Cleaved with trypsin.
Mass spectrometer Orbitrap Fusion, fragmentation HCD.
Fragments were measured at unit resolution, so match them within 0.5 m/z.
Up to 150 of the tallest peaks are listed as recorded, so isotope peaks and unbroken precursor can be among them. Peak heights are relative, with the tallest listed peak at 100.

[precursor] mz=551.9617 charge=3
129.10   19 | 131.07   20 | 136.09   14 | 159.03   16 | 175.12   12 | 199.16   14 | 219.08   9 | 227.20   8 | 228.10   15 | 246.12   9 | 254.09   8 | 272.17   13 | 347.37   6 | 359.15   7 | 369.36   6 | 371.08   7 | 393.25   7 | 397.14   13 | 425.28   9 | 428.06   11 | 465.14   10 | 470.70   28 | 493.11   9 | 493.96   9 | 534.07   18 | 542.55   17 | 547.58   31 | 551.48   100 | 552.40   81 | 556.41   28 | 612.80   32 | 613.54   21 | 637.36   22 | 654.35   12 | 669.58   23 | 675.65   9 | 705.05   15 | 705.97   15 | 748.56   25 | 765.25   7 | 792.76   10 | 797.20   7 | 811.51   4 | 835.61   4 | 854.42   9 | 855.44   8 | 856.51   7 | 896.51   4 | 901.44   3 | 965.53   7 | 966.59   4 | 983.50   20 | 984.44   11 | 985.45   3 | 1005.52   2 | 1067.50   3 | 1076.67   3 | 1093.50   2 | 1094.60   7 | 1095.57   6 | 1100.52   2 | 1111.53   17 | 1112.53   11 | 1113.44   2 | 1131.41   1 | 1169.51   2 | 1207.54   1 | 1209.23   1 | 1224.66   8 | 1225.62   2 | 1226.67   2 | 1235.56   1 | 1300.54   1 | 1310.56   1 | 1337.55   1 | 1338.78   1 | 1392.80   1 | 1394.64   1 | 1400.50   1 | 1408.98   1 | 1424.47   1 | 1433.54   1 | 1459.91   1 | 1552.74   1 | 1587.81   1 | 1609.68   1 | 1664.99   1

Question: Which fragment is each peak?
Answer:
y1-18	129.10
a2	131.07
immonium Y	136.09
b2	159.03
y3^2	199.16
b3-18	228.10
b3	246.12
y3	397.14
y7^2	428.06
y9^2	556.41
y10^2	612.80
y5	654.35
y11^2	669.58
y12^2	705.05
y13^2	748.56
y7	854.42
y8-18	965.53
y8-18 M+1	966.59
y8	983.50
y8 M+1	984.44
y9-18	1093.50
y9-17	1094.60
y9-17 M+1	1095.57
a11	1100.52
y9	1111.53
y9 M+1	1112.53
y10-17	1207.54
y10	1224.66
y10 M+1	1225.62

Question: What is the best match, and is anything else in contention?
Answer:
1) ASSALIQESLKESYK | 99%

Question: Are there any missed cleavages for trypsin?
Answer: 1: after K11.

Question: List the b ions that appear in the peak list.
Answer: b2 and b3.

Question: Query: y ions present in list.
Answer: y3, y5, y7, y8, y9, y10, y11, y12 and y13.

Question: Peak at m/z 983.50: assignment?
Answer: What appears at m/z 983.50 is y8, namely the last 8 residues (ESLKESYK), charge 1+.